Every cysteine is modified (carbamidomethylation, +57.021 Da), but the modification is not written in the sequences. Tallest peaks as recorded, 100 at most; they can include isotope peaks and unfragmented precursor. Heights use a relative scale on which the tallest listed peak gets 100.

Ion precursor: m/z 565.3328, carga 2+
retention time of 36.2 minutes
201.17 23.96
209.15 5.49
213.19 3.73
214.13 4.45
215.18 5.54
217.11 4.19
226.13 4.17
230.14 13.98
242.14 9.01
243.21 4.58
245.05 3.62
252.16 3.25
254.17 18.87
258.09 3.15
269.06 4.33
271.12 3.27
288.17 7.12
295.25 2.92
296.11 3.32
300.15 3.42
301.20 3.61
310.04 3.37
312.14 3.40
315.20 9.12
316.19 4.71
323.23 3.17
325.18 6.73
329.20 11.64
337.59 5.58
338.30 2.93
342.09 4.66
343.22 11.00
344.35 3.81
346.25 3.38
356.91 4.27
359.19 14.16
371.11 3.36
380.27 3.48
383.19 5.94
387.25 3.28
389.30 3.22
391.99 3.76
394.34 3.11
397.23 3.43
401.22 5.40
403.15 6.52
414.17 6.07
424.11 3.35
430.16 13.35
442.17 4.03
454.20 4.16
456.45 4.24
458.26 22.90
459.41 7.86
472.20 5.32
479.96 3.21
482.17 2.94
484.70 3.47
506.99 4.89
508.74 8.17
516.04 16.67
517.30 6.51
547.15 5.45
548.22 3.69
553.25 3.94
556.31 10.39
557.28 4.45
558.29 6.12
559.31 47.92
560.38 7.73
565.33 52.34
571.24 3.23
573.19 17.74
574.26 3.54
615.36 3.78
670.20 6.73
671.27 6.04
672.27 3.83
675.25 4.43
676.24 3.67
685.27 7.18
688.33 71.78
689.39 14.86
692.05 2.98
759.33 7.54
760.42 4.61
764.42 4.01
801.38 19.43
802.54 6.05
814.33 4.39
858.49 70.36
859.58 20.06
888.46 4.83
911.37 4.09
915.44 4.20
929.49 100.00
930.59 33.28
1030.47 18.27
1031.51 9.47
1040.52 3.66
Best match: VTAGLETVAIR
Confidence in the match: 99%
Error: +0.7 ppm
From protein: Threonylcarbamoyl-AMP synthase (ywlC, P39153)
Location: 117-127
Measured neutral mass: 1128.651 Da
Residues the ladder does not order: I10-R11
Interpreted peaks:
m/z 201.17: b2+
m/z 254.17: b3-H2O+
m/z 288.17: y2+
m/z 301.20: a4+
m/z 329.20: b4+
m/z 359.19: y3+
m/z 442.17: b5+
m/z 458.26: y4+
m/z 459.41: y4+ isotope
m/z 516.04: y10++
m/z 553.25: b6-H2O+
m/z 556.31: prec-H2O++
m/z 559.31: y5+
m/z 560.38: y5+ isotope
m/z 571.24: b6+
m/z 688.33: y6+
m/z 689.39: y6+ isotope
m/z 801.38: y7+
m/z 802.54: y7+ isotope
m/z 858.49: y8+
m/z 859.58: y8+ isotope
m/z 929.49: y9+
m/z 930.59: y9+ isotope
m/z 1030.47: y10+
m/z 1031.51: y10+ isotope

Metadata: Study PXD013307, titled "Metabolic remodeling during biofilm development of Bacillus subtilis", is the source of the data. The biological material was derived from Bacillus subtilis subsp. subtilis NCIB 3610 = ATCC 6051 = DSM 10. The sample: strain: NCIB 3610; material: pellicle biofilm cells; time: 32 h. Proteins were cut into peptides with trypsin. Fragmentation technique: HCD. Low-resolution MS/MS; allow 0.5 m/z on fragment masses.